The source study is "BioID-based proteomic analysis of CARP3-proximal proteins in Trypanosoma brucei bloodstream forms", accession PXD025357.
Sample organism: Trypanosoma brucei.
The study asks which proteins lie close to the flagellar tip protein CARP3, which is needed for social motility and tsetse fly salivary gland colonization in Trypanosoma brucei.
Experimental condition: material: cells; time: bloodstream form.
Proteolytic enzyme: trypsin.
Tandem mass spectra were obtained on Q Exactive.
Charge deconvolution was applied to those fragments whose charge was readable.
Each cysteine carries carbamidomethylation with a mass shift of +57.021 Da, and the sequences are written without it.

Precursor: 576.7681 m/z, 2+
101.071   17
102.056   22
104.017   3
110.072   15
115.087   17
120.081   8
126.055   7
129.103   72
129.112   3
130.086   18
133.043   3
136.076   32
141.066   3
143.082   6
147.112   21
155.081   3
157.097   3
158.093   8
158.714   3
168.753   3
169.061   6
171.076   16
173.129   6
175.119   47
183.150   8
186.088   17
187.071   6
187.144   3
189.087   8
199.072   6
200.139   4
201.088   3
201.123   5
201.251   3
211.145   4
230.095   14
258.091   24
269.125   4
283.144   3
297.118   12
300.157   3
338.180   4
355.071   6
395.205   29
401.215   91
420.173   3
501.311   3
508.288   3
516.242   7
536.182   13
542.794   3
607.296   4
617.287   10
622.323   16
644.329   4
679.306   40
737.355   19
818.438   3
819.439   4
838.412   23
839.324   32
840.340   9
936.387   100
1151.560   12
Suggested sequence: EGQTDNIGYR, firm
Formula: C47H73N15O19 | Calculated mass: 1151.5207 Da | Backbone bonds with an ion: 8 of 9 | Protein's organism: Trypanosoma brucei | Precursor neutral mass: 1151.522 Da
Explained peaks:
101.071   17 (imm(Q))
102.056   22 (a(1))
104.017   3 (?)
110.072   15 (?)
115.087   17 (?)
120.081   8 (?)
126.055   7 (?)
129.103   72 (?)
129.112   3 (imm(R))
130.086   18 (?)
133.043   3 (?)
136.076   32 (imm(Y))
141.066   3 (?)
143.082   6 (?)
147.112   21 (?)
155.081   3 (?)
157.097   3 (?)
158.093   8 (y(1)-NH3)
158.714   3 (?)
168.753   3 (?)
169.061   6 (b(2)-H2O)
171.076   16 (?)
173.129   6 (?)
175.119   47 (y(1))
183.150   8 (?)
186.088   17 (?)
187.071   6 (b(2))
187.144   3 (?)
189.087   8 (?)
199.072   6 (?)
200.139   4 (?)
201.088   3 (?)
201.123   5 (?)
201.251   3 (?)
211.145   4 (?)
230.095   14 (?)
258.091   24 (?)
269.125   4 (?)
283.144   3 (?)
297.118   12 (b(3)-H2O)
300.157   3 (?)
338.180   4 (y(2))
355.071   6 (?)
395.205   29 (y(3))
401.215   91 (?)
420.173   3 (?)
501.311   3 (?)
508.288   3 (y(4))
516.242   7 (?)
536.182   13 (?)
542.794   3 (?)
607.296   4 (?)
617.287   10 (?)
622.323   16 (y(5))
644.329   4 (?)
679.306   40 (?)
737.355   19 (y(6))
818.438   3 (?)
819.439   4 (?)
838.412   23 (y(7))
839.324   32 (?)
840.340   9 (?)
936.387   100 (?)
1151.560   12 (?)